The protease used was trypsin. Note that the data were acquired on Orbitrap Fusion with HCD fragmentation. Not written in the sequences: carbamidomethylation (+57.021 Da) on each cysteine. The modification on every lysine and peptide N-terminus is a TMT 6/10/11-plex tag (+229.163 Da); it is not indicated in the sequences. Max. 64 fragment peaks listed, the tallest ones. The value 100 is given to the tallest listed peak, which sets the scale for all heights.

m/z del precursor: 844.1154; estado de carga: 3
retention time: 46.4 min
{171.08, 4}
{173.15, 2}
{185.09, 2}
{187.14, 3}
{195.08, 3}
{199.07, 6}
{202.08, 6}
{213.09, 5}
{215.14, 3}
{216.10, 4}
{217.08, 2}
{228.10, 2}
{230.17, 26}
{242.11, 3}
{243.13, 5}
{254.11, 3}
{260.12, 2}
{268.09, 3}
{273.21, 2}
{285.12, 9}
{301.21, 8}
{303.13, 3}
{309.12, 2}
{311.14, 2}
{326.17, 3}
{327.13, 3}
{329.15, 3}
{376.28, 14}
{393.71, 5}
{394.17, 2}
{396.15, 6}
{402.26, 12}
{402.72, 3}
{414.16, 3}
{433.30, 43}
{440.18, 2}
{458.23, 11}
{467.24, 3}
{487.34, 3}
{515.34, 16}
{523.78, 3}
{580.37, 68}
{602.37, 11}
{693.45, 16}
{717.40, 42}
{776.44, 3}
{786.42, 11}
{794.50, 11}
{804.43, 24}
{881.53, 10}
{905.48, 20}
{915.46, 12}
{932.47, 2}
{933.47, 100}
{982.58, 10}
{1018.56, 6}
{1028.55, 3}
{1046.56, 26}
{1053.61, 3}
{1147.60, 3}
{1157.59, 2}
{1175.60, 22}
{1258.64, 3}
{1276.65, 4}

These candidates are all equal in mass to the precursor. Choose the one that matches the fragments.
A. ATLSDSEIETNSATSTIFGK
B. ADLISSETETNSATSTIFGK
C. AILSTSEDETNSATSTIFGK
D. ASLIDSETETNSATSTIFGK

Answer: A (ATLSDSEIETNSATSTIFGK).

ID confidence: firm, 99%
Assignments: int(TL-28) 187.14, int(SE-18) 199.07, int(NS) 202.08, int(TL) 215.14, int(TN) 216.10, int(SE) 217.08, intact tag 230.17, int(SAT-18) 242.11, int(EI) 243.13, int(SAT) 260.12, a1 273.21, int(TNS-18) 285.12, b1 301.21, int(TNS) 303.13, y1 376.28, b2 402.26, y2 433.30, a3 487.34, b3 515.34, y3 580.37, b4 602.37, y4 693.45, b5 717.40, a6 776.44, b6-18 786.42, y5 794.50, b6 804.43, y6 881.53, a7 905.48, b7-18 915.46, b7 933.47, y7 982.58, a8 1018.56, b8-18 1028.55, b8 1046.56, y8 1053.61, a9 1147.60, b9-18 1157.59, b9 1175.60, b10-18 1258.64, b10 1276.65